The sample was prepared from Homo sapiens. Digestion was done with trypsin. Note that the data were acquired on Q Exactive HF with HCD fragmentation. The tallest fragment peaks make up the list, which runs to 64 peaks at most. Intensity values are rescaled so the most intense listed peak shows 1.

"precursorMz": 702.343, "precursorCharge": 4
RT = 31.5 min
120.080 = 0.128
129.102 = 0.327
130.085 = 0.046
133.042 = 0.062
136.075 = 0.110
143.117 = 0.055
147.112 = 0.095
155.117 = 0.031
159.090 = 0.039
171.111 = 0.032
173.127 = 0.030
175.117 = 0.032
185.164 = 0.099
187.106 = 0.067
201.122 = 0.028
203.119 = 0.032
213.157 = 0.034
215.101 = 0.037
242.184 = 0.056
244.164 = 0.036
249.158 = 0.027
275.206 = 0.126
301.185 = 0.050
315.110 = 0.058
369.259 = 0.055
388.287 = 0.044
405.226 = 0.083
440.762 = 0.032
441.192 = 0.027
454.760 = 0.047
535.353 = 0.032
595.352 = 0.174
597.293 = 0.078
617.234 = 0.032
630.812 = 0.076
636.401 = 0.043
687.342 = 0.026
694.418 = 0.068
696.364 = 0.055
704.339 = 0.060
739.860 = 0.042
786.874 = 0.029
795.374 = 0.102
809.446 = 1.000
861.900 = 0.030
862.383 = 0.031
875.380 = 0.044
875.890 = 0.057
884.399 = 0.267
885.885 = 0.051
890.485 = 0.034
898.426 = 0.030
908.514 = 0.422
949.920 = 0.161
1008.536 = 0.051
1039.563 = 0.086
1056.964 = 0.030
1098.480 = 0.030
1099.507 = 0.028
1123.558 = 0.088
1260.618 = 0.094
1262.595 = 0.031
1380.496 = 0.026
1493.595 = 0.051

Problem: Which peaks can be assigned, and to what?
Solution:
147.11  y1
275.21  y2
388.29  y3
535.35  y4
636.40  y5
1008.54  y8
1123.56  y9
1260.62  y10
630.81  y10++
704.34  y11++
739.86  y12++
884.40  y14++
949.92  y15++
1056.96  y17++
898.43  y22+++
213.16  b2
369.26  b3
595.35  b5
694.42  b6
809.45  b7
405.23  b7++
908.51  b8
454.76  b8++
1039.56  b9
129.10  y1-H2O
130.09  y1-NH3
795.37  y13-H2O++
875.38  y14-H2O++
875.89  y14-NH3++
185.16  a2
187.11  internal VD-CO
215.10  internal VD
242.18  internal LK
441.19  internal PEVD
120.08  imm(F)
133.04  imm(C(cam))

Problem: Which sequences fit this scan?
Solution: LVRPEVDVMC(+57.02)T(+27.99)AFHDNEETFLKK
Reliability: 90%

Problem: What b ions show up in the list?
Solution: b2, b3, b5, b6, b7, b8 and b9.

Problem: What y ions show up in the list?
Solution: y1, y2, y3, y4, y5, y8, y9, y10, y11, y12, y14, y15, y17 and y22.